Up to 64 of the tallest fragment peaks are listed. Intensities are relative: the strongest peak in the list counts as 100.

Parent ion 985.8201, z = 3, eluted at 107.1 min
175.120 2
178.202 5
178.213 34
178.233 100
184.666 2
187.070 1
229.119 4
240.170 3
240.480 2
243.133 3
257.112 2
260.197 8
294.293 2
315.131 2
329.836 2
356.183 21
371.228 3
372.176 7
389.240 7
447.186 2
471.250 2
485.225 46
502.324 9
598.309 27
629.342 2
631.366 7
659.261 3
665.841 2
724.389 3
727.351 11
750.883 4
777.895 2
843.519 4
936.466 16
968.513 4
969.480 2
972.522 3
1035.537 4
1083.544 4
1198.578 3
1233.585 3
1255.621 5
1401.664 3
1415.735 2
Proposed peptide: (cam)-IPPPHLSPFVDNEAEGYVPDYAETIK
Certainty: 25%
Next best: IPPPH(cam)LSPFVDNEAEGYVPDYAETIK (prob. 5%)
The doubt is over which residue is modified.
Neutral mass: 2954.438 Da
Fragment matches for the leading candidate: a2 at 240.17, y2 at 260.20, y6 at 724.39, b13^2+ at 750.88, y8 at 936.47, y9 at 1035.54, b22^2+ at 1233.59, y11 at 1255.62

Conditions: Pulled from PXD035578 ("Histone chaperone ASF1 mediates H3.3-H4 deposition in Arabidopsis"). Material from Arabidopsis thaliana was analysed. Enzymatic digestion was performed using trypsin. The fragments were produced by HCD.